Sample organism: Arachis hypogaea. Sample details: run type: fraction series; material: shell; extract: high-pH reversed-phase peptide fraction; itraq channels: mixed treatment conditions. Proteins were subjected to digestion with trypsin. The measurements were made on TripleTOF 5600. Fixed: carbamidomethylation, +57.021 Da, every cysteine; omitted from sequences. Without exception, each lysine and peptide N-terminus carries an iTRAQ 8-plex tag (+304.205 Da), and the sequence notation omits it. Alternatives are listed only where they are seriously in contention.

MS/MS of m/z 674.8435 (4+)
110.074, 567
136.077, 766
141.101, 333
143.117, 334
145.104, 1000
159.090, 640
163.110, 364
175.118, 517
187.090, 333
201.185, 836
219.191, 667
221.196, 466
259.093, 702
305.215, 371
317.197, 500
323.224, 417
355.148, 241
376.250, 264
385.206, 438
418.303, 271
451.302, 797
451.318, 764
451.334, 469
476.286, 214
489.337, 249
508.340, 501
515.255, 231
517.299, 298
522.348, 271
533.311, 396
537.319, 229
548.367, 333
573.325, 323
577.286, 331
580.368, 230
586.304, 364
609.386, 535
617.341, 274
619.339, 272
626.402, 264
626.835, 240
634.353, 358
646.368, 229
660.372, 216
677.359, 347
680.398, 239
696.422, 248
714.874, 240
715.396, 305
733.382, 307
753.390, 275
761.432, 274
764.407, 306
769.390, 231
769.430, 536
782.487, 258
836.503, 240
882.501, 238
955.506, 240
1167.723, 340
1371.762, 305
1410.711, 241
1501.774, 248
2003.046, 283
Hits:
* AIHAEEESVTGAWELCTGK (0.99)
Modifications: only the fixed ones; Molecular formula: C103[13C]14H186N30[15N]2O38S; Precursor mass error: -10.7 ppm; Share of listed intensity explained: 31%; Bonds covered: 11 of 18; Observed mass: 2695.345 Da
Peak assignments:
m/z 110.074: imm H
m/z 159.090: imm W
m/z 305.215: intact tag
m/z 376.250: b1
m/z 385.206: y4 2+
m/z 451.318: y1
m/z 489.337: b2
m/z 508.340: y2
m/z 577.286: b8-H2O 2+
m/z 586.304: b8 2+
m/z 609.386: y3
m/z 626.402: b3
m/z 626.835: b9-H2O 2+
m/z 677.359: b10-H2O 2+
m/z 714.874: b11 2+
m/z 769.430: y4
m/z 882.501: y5
m/z 955.506: b6
m/z 1410.711: b11-H2O